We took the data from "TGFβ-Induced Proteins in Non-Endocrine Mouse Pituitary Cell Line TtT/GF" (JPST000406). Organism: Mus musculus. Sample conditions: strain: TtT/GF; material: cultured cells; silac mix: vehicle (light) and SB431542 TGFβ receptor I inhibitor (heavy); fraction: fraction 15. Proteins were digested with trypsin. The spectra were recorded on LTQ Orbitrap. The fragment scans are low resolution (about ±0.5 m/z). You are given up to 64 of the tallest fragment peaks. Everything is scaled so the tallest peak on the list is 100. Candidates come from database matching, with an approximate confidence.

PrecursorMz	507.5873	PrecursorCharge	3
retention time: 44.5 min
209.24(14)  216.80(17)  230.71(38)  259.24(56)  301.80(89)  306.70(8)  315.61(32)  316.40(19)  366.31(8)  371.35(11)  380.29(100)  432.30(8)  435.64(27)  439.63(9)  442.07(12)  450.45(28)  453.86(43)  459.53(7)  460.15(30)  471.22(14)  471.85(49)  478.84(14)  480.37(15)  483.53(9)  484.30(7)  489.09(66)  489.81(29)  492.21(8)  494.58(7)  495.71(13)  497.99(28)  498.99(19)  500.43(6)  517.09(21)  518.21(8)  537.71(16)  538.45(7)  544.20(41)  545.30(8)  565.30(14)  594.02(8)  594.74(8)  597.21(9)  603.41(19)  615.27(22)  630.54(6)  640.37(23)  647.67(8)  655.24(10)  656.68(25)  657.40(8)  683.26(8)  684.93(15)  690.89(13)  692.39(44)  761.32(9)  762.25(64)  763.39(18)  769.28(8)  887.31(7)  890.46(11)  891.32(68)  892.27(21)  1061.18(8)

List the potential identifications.
HAGGHGIEFAPMYK[+6.0201] - 99%

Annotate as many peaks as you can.
ion	m/z
y4	544.20
y5	615.27
y6	762.25
y7	891.32
y12++	656.68
y13++	692.39
b5	460.15
b5++	230.71
b6	517.09
b6++	259.24
b7++	315.61
b8++	380.29
b9++	453.86
b10++	489.09
b11++	537.71
b12++	603.41
b13++	684.93
y5-H2O	597.21
y13-H2O++	683.26
b5-H2O	442.07
b7-H2O++	306.70
b10-H2O++	480.37
b6 13C	518.21
y4 13C	545.30
y6 13C	763.39
y7 13C	892.27

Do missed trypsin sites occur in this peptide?
There are none.